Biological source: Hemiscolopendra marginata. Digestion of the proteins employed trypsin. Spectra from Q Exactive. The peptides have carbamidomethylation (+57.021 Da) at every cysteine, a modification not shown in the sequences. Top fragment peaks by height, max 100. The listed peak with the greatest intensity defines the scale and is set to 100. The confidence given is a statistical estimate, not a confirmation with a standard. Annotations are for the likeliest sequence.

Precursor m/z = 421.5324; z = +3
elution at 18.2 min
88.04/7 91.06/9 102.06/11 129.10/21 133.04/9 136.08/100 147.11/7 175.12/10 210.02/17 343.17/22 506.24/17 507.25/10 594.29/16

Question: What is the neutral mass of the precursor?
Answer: M = (m/z − 1.00728) × 3 = 1261.575 Da.

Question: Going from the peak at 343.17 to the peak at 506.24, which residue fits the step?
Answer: The match is tyrosine (Y): gap 163.07, residue mass 163.06.

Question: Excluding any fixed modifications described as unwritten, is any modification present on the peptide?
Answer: No modification to report.

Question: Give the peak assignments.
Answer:
* 88.04 = Imm-D
* 129.10 = y1-H2O
* 133.04 = Imm-C(cam)
* 136.08 = Imm-Y
* 147.11 = y1
* 343.17 = b3
* 506.24 = b4
* 594.29 = y5

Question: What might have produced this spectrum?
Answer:
1. ARDYYSSCLK | confident, 99%

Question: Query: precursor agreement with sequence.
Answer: From the calculated m/z, 421.5327, an error of -0.6 ppm follows.